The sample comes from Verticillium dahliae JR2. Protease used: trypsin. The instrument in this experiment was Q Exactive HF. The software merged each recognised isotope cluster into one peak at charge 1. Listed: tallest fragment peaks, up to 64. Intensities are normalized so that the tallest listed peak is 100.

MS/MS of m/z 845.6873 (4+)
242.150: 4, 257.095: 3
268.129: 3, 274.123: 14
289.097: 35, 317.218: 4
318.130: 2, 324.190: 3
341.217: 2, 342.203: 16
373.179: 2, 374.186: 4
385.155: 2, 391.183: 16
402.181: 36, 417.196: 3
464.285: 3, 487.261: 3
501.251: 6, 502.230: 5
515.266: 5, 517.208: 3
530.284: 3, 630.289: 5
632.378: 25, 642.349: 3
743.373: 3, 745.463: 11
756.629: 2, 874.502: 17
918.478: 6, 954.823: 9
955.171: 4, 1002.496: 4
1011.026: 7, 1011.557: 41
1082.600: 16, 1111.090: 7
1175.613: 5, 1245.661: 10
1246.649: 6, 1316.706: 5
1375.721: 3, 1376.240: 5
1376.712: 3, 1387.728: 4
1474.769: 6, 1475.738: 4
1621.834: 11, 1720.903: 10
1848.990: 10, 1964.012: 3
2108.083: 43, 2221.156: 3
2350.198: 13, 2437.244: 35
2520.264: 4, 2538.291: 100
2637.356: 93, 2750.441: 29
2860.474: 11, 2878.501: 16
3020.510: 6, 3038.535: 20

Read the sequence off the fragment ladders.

The 4+ precursor at m/z 845.6873 corresponds to a neutral mass of 3378.720 Da.

From the C-terminus, the y series, with water plus one proton (19.018) as its origin:
y? 317.218: +298.200 = unidentified residues
y? 464.285: +147.067 = F
y? 632.378: +168.093 = a gap that could be A + P
y? 745.463: +113.085 = L/I
y? 874.502: +129.039 = E
y? 1011.557: +137.055 = H
y? 1082.600: +71.043 = A
y? 1245.661: +163.061 = Y
y? 1316.706: +71.045 = A
y? 1387.728: +71.022 = A
y? 1474.769: +87.041 = S
y? 1621.834: +147.065 = F
y? 1720.903: +99.069 = V
y? 1848.990: +128.087 = K
y? 1964.012: +115.022 = D
y? 2108.083: +144.071 = a gap that could be G + S
y? 2221.156: +113.073 = L/I
y? 2350.198: +129.042 = E
y? 2437.244: +87.046 = S
y? 2538.291: +101.047 = T
y? 2637.356: +99.065 = V
y? 2750.441: +113.085 = L/I
y? 2878.501: +128.060 = Q
y? 3038.535: +160.034 = C(+57.02)
Subtracting the last y ion from MH+: 341.19 = unidentified residues

Starting from a proton (1.007), the b series reads from the N-terminus:
b? 342.203: +341.196 = unidentified residues
b? 502.230: +160.027 = C(+57.02)
b? 630.289: +128.059 = Q
b? 743.373: +113.084 = L/I

These singly charged ions give only part of the sequence: {341.196}C(+57.02)QLVTSEL{144.071}DKVFSAAYAHEL{168.093}F{298.200}. L stands for leucine or isoleucine, which have the same mass.

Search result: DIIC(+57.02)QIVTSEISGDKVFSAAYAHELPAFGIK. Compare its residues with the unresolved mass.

Gap 341.196 -> DII (341.195)
Gap 144.071 -> SG (144.053)
Gap 168.093 -> PA (168.090)
Gap 298.200 -> GIK (298.200)
The peptide's calculated mass is 3378.717 Da.

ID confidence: 99%
Fragment assignments: y3 = 317.218, y4 = 464.285, y6 = 632.378, y7 = 745.463, y8 = 874.502, y9 = 1011.557, y10 = 1082.600, y11 = 1245.661, y12 = 1316.706, y13 = 1387.728, y14 = 1474.769, y15 = 1621.834, y16 = 1720.903, y17 = 1848.990, y18 = 1964.012, y19²⁺ = 1011.026, y20 = 2108.083, y21 = 2221.156, y21²⁺ = 1111.090, y22 = 2350.198, y22²⁺ = 1175.613, y23 = 2437.244, y24 = 2538.291, y25 = 2637.356, y26 = 2750.441, y26²⁺ = 1375.721, y27 = 2878.501, y28 = 3038.535, b3 = 342.203, b4 = 502.230, b5 = 630.289, b6 = 743.373, y24-H2O = 2520.264, y27-H2O = 2860.474, y28-H2O = 3020.510, b3-H2O = 324.190, int QI = 242.150, int IC(+57.02) = 274.123, int C(+57.02)Q = 289.097, int TSE = 318.130, int QIV = 341.217, int IC(+57.02)Q = 402.181, int VTSE = 417.196, int C(+57.02)QIV = 501.251, int IIC(+57.02)Q = 515.266